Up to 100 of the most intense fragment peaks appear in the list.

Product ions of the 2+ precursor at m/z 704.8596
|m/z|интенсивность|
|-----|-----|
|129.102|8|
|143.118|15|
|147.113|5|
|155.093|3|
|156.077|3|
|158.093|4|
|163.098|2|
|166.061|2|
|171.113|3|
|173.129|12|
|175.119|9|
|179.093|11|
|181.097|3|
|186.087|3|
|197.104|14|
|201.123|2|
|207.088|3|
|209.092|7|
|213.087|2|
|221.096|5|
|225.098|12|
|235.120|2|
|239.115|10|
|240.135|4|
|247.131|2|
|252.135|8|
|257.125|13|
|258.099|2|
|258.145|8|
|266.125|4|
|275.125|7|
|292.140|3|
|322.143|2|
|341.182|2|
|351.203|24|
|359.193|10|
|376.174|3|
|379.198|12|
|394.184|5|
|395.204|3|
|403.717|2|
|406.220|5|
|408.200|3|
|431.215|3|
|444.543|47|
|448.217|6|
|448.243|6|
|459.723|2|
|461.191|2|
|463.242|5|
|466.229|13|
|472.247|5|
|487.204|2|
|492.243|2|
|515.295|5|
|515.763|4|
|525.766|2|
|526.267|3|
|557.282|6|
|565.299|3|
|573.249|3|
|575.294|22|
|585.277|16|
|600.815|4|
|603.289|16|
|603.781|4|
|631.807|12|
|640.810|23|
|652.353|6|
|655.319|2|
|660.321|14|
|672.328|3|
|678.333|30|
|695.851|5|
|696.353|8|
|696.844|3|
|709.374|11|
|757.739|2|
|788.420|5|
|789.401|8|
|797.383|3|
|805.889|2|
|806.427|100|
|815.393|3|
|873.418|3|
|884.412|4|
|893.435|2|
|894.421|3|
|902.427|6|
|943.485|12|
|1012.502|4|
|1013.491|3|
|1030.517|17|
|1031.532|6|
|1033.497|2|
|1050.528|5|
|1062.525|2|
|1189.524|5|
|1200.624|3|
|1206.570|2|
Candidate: [Gln->pyro-Glu]-QPAVSHPGHRPDK
How sure: 99%
Molecular formula: C61H93N21O18; Monoisotopic mass: 1407.7007 Da; Error: +2.8 ppm; Intensity explained: 63%; Precursor neutral mass: 1407.705 Da; Order not shown by the fragments: Q1-P2, P11-D12
Assigned peaks: 147.113: y1, 359.193: y3, 515.295: y4, 652.353: y5, 709.374: y6, 806.427: y7, 403.717: y7++, 943.485: y8, 472.247: y8++, 1030.517: y9, 515.763: y9++, 565.299: y10++, 1200.624: y11, 600.815: y11++, 209.092: b2, 379.198: b4, 466.229: b5, 603.289: b6, 894.421: b9, 1050.528: b10, 525.766: b10++, 631.807: b12++, 129.102: y1-H2O, 341.182: y3-H2O, 788.420: y7-H2O, 789.401: y7-NH3, 395.204: y7-NH3++, 463.242: y8-H2O++, 1012.502: y9-H2O, 1013.491: y9-NH3, 448.217: b5-H2O, 585.277: b6-H2O, 1033.497: b10-NH3, 181.097: a2, 252.135: a3, 351.203: a4, 575.294: a6, 695.851: prec-H2O++, 143.118: internal-AV-CO, 171.113: internal-AV, 197.104: internal-SH-CO, 207.088: internal-SH-H2O, 213.087: internal-PD, 225.098: internal-SH, 235.120: internal-HP, 240.135: internal-AVS-H2O, 258.145: internal-AVS, 292.140: internal-HPG, 448.243: internal-PGHR, 660.321: internal-PGHRPD, 526.267: b10++ M+1, 696.353: prec-H2O++ M+1

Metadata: The analysed material came from Homo sapiens. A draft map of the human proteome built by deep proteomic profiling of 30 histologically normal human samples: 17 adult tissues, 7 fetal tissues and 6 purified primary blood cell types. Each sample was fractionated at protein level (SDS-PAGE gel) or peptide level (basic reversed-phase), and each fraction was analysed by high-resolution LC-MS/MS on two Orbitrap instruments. The sample: clinical group: histologically normal; time: adult; material: heart; extract: basic reversed-phase peptide fractionation; method: basic reversed-phase fractionation, LTQ Orbitrap Elite; fraction: 12. Protease used: trypsin. Fragmentation method: HCD.